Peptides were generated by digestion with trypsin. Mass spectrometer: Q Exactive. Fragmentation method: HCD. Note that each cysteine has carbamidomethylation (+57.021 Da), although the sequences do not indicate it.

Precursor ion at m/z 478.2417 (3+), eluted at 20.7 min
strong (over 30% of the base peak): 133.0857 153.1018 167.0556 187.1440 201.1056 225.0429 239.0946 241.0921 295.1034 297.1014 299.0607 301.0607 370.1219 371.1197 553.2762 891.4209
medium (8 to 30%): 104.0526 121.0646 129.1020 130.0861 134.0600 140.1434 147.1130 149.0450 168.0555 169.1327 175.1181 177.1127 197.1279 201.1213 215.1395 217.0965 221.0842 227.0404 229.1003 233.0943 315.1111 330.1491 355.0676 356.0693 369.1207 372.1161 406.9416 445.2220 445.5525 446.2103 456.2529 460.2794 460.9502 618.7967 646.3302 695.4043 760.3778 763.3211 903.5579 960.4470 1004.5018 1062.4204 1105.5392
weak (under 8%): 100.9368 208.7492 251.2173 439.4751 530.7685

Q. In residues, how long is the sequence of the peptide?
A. Peptide length = 12 residues.

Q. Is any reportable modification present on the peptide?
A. No, there is none to report.

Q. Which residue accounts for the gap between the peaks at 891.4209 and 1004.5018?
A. The gap is 113.0809, which matches leucine or isoleucine (L/I), residue mass 113.0841.

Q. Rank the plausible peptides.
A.
- VPMTIMNMRPDK, almost certain

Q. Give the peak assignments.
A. immonium M 104.0526; y1-H2O+ 129.1020; y1-NH3+ 130.0861; y1+ 147.1130; a2+ 169.1327; b2+ 197.1279; y7++ 446.2103; y9++ 553.2762; y10++ 618.7967; y5+ 646.3302; y6+ 760.3778; y7+ 891.4209; y8+ 1004.5018; y9+ 1105.5392

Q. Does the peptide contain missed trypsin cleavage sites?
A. No, none.

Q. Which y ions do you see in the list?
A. y1, y5, y6, y7, y8, y9 and y10.

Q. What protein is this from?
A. Beta-D-xylosidase 4 (BXL4, Q9FLG1, Arabidopsis thaliana), residues 605 to 616 (other genes whose proteins hold it: 3).

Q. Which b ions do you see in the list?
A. b2.